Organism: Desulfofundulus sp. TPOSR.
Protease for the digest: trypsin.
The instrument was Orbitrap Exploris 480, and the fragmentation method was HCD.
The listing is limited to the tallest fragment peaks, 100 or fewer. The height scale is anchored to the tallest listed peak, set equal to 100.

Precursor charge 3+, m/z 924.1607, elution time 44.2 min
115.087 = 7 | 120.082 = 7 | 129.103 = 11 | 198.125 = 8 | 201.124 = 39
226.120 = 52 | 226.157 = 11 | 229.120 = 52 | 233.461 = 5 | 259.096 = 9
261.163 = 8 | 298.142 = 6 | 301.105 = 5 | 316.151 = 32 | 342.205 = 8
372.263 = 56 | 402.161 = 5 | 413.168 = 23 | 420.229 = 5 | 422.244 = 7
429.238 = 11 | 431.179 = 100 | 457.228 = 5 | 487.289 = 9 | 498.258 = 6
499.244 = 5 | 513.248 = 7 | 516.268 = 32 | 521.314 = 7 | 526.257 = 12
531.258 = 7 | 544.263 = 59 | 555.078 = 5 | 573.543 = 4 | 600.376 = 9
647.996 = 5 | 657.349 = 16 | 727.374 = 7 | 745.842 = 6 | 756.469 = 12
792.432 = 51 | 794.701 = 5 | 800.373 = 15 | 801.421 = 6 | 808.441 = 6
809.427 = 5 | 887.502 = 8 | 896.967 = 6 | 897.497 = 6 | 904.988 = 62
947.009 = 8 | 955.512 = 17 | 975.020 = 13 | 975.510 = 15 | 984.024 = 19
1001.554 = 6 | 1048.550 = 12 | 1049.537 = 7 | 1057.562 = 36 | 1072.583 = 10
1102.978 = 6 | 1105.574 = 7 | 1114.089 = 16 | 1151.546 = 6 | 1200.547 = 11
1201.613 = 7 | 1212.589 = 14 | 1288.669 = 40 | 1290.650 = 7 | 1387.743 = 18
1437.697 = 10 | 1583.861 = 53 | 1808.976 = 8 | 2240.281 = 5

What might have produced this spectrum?
1) DLSDIIFGTPQPVVSEANMGVLDPKK, probability 0.90

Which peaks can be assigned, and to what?
  431.179 b4
  904.988 y17²⁺
  544.263 b5
  372.263 y3
  1583.861 y15
  226.120 internal PQ
  229.120 b2
  792.432 y15²⁺
  1288.669 y12
  201.124 a2
  1057.562 y20²⁺
  316.151 b3
  516.268 a5
  413.168 b4-H2O
  984.024 y19²⁺
  1387.743 y13
  955.512 y18²⁺
  657.349 b6
  1114.089 y21²⁺
  975.510 y19-NH3²⁺
  975.020 y19-H2O²⁺
  526.257 b5-H2O
  1048.550 y20-H2O²⁺
  756.469 y7
  429.238 internal LSDI
  129.103 y1-H2O
  226.157 internal PK
  1072.583 y10
  487.289 y4
  600.376 y5
  1808.976 y17
  887.502 y8
  261.163 internal IF
  342.205 internal DII
  947.009 y18-NH3²⁺
  198.125 internal PQ-CO
  422.244 internal PQPV
  521.314 internal PQPVV
  1105.574 y21-NH3²⁺
  1201.613 y11
  120.082 F immonium
  298.142 b3-H2O
  1001.554 y9
  402.161 internal SEAN

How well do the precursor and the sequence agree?
The calculated m/z comes out at 924.1492, for an error of +12.4 ppm.

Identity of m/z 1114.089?
m/z 1114.089 is y21²⁺: the last 21 residues (IFGTPQPVVSEANMGVLDPKK), charge 2+.

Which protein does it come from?
Carbon monoxide dehydrogenase (SAMN02745219_00981, A0A1M6DNC7, Desulfofundulus thermosubterraneus), residues 251 to 276.